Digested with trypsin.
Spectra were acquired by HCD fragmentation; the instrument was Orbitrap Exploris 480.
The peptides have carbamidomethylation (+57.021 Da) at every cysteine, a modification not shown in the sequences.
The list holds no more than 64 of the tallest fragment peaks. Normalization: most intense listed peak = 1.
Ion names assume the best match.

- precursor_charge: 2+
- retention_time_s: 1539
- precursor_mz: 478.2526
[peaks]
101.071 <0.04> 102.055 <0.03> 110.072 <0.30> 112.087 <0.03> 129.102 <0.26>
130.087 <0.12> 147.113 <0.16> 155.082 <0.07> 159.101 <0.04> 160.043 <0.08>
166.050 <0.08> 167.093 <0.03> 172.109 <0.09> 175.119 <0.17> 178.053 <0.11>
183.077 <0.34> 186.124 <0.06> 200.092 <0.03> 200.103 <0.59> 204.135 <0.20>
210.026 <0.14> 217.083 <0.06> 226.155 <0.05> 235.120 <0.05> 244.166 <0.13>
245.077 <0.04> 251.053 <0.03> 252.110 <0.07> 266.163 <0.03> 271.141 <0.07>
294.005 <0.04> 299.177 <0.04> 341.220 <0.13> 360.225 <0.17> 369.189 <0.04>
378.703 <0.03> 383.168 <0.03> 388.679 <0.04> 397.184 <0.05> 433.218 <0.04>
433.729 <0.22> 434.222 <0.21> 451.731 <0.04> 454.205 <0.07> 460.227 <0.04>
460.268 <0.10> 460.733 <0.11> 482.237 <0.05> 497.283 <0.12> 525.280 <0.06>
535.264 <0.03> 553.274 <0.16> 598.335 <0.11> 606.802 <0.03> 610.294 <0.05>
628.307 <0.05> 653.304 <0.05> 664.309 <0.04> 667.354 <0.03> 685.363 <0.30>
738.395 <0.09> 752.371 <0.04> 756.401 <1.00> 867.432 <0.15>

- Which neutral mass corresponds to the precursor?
  954.491 Da, i.e. (m/z − 1.00728) × 2.

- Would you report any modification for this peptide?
  Modifications to report: none.

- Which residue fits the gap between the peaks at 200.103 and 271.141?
  The gap is 71.038, which matches alanine (A), residue mass 71.037.

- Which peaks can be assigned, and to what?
  101.071 → imm(Q)
110.072 → imm(H)
129.102 → y1-18
130.087 → y1-17
147.113 → y1
172.109 → a2
183.077 → b2-17
186.124 → y2-18
200.103 → b2
204.135 → y2
271.141 → b3
360.225 → y4
378.703 → y8^2
383.168 → STHG internal
397.184 → ASTH internal
433.729 → y9-18^2
434.222 → y9-17^2
497.283 → y5
598.335 → y6
653.304 → b7
667.354 → y7-18
685.363 → y7
738.395 → y8-18
752.371 → b8
756.401 → y8
867.432 → y9-17

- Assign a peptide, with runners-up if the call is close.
  1. AQASTHGVGK (secure)

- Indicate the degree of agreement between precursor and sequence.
  The theoretical m/z is 478.2514, which gives an error of +2.5 ppm.

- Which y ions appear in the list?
  y1, y2, y4, y5, y6, y7 and y8.

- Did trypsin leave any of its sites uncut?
  None.